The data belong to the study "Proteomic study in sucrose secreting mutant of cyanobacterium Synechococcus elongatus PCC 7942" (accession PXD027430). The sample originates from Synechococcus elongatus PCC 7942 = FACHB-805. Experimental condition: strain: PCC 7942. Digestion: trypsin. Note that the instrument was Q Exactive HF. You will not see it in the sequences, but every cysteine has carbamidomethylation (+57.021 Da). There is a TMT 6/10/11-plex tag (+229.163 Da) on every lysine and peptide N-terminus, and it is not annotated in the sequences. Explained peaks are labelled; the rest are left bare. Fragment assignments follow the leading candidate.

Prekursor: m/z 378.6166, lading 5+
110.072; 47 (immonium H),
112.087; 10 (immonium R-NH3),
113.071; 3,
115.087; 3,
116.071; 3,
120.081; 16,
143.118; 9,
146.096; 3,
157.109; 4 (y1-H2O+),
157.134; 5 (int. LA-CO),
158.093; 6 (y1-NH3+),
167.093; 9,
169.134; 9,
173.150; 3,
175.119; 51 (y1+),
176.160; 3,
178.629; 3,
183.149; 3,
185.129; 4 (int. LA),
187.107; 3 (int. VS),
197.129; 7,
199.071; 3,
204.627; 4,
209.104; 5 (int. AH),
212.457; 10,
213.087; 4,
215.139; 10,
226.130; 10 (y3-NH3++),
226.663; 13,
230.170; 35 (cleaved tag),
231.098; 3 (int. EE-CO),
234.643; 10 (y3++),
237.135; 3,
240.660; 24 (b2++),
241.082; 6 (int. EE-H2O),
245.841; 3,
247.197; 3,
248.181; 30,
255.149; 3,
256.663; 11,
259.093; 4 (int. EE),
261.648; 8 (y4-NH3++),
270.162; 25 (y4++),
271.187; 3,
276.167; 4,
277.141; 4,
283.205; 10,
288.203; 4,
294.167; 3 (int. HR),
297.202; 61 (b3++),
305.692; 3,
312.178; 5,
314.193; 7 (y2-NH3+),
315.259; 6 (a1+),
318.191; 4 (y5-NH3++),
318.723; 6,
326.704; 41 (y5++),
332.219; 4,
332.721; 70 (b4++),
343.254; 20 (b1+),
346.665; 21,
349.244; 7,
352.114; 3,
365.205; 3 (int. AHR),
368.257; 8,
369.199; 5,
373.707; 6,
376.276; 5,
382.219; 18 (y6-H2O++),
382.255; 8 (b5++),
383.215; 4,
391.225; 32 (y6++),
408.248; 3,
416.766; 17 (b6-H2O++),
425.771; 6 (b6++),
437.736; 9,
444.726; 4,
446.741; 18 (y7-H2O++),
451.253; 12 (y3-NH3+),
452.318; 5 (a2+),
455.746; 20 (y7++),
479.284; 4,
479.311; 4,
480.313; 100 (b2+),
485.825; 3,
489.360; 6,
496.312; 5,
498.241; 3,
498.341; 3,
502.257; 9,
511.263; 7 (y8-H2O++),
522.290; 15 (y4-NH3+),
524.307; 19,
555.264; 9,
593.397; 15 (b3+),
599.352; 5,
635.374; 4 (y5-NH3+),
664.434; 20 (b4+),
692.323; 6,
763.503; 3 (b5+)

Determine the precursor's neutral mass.
In daltons, 1888.047, from (m/z − 1.00728) × 5.

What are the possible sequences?
IHLAVSEEELAHRR 99%

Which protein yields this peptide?
Dihydroxy-acid dehydratase (ilvD, Q31QL1), residues 557 to 570.

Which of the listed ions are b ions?
b1, b2, b3, b4, b5 and b6.

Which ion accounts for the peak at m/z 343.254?
Peak m/z 343.254 -> b1+: the first residue (I), charge 1+.

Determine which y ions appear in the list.
y1, y3, y4, y5, y6 and y7.